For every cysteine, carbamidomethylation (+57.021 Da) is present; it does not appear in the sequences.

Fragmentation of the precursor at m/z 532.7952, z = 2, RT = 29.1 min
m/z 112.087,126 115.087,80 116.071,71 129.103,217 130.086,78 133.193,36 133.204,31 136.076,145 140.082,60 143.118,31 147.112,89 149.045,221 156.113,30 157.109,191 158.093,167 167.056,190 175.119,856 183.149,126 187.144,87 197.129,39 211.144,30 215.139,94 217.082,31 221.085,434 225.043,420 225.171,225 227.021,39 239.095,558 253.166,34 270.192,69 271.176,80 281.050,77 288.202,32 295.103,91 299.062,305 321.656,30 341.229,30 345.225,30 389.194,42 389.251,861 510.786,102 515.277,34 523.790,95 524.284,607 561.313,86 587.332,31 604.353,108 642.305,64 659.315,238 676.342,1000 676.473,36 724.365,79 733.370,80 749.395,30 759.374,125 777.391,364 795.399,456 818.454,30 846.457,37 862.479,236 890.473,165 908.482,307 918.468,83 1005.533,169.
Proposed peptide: RIAGYDTLR
Confidence: 0.99
Mods: none | Molecular formula: C46H77N15O14 | Theoretical neutral mass: 1063.5774 Da | Share of listed intensity explained: 61% | Source protein: DNA recombination protein Tn1549-like,CTn5-Orf24 (CD630_18650, Q187H6) | Position in protein: 359-367 | Protein's organism: Clostridioides difficile | Precursor neutral mass: 1063.576 Da | Order not shown by the fragments: G4-Y5
Fragment annotation:
676.342,b6
389.251,y3
175.119,y1
524.284,prec-NH3²⁺
795.399,y7
777.391,b7
908.482,y8
659.315,b6-NH3
862.479,a8
157.109,y1-H2O
158.093,y1-NH3
890.473,b8
136.076,Imm-Y
112.087,Imm-R-NH3
759.374,b7-H2O
523.790,prec-H2O²⁺
215.139,int. TL
187.144,int. TL-CO
561.313,b5
271.176,y2-NH3
724.365,y6
270.192,b2
389.194,b7²⁺
197.129,int. TL-H2O
253.166,b2-NH3
288.202,y2
217.082,int. DT
341.229,b3
749.395,a7

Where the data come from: Species: Clostridioides difficile 630. Conditions of this sample: strain: 630; material: spores; extract: total spore proteins, urea 8 M. Proteins were proteolysed with trypsin. MS instrument: Q Exactive HF | fragmentation: HCD.